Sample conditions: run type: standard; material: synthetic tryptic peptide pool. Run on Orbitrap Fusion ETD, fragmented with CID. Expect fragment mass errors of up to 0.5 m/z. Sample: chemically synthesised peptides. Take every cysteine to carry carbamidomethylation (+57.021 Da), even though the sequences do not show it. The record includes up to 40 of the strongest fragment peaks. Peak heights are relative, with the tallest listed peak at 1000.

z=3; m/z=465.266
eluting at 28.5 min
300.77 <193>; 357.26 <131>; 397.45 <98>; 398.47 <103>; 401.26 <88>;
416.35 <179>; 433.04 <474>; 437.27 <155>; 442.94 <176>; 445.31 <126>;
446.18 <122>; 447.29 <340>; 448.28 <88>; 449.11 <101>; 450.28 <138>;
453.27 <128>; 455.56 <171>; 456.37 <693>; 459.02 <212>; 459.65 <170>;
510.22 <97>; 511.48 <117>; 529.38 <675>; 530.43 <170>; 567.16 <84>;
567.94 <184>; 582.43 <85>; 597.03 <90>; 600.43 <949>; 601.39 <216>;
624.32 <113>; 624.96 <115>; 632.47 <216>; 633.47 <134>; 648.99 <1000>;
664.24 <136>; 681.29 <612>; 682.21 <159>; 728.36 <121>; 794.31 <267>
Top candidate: PPGEEGNIAIRIK (0.99)
Monoisotopic mass: 1392.7725 Da | Intensity explained: 61% | Cleavages seen: 9 of 12 | Precursor neutral mass: 1392.776 Da | Specificity: one end was not made by the enzyme | Stretches of unproven order: P2-E5
Marked peaks:
416.35  y3
529.38  y4
600.43  y5
300.77  y5^2
357.26  y6^2
442.94  y8^2
648.99  y12^2
510.22  b5
567.16  b6
681.29  b7
794.31  b8
567.94  b11^2
624.32  b12^2
582.43  y5-H2O
433.04  y12^3 or b9^2
530.43  y4 M+1
601.39  y5 M+1
682.21  b7 M+1